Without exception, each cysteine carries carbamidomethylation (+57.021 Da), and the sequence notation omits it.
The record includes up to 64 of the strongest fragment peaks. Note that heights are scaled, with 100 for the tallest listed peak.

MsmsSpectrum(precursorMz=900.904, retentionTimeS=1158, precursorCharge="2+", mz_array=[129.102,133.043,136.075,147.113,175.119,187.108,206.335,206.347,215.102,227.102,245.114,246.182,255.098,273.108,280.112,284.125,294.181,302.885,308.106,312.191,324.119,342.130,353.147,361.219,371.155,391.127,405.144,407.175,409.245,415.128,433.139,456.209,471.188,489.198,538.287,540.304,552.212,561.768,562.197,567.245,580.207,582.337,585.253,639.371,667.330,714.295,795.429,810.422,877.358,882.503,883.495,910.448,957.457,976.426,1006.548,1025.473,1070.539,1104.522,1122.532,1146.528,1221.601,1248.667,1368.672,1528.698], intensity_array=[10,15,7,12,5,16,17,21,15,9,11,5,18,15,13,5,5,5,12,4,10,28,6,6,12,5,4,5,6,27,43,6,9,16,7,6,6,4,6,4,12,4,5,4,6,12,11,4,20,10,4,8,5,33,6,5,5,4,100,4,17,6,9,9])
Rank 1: [Acetyl]-TECFVPDDKEEYVK, high
Calculated monoisotopic mass: 1799.7924 Da
Cleavages seen: 12 of 13
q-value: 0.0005
Source protein: Myosin-6 (Myh6, Q02566)
Position in protein: 35-48
Precursor neutral mass: 1799.793 Da
Residues the ladder does not order: T1-E2
Peaks accounted for:
y1 +K 147.11
y2 +V 246.18
y3 +Y 409.25
y4 +E 538.29
y5 +E 667.33
y6 +K 795.43
y7 +D 910.45
y8 +D 1025.47
y9 +P 1122.53
y9(2+) 561.77
y10 +V 1221.60
y11 +F 1368.67
y12 +C 1528.70
b2 +[Acetyl]-TE 273.11
b3 +C 433.14
b4 +F 580.21
y1-18 129.10
y9-18 1104.52
b2-18 255.10
b3-18 415.13
b4-18 562.20
a2 245.11
a3 405.14
a4 552.21
internal CF-28 280.11
internal CF 308.11
internal CFV 407.18
internal PDDK 456.21
internal PDDKE 585.25
internal PDDKEE 714.30
immonium C(cam) 133.04
immonium Y 136.08

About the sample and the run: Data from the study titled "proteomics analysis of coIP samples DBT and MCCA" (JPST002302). Species of origin: Mus musculus. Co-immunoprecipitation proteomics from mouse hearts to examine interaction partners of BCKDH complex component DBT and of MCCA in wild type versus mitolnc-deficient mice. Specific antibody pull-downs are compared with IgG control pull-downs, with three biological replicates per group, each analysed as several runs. Sample details: genotype: wild type; treatment: IgG control pull-down. Cleaved with trypsin. Tandem mass spectra were obtained on Q Exactive by means of HCD fragmentation.